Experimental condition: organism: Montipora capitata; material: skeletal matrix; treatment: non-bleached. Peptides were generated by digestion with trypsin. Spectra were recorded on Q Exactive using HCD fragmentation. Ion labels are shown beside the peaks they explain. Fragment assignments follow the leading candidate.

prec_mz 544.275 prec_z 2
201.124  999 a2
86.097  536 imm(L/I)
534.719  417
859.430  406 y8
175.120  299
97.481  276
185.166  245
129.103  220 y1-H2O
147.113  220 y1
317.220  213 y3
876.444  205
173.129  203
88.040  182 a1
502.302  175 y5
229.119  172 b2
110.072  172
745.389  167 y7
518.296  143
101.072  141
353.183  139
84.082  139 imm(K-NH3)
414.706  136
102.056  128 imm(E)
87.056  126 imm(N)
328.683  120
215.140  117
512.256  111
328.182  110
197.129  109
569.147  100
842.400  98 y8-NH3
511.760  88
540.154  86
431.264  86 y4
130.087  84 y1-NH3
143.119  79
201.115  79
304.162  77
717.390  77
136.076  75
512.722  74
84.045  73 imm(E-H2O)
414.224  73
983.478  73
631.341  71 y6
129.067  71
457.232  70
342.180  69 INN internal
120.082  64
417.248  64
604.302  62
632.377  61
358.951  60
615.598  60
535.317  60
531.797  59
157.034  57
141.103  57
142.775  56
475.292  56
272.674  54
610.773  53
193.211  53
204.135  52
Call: DINNEANGIK - 99%
PTMs: none
Formula: C44H74N14O18
Intensity explained: 46%
Bonds covered: 7 of 9
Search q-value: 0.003
Measured neutral mass: 1086.535 Da
Residues whose order the peaks leave open: D1-I2, G8-I9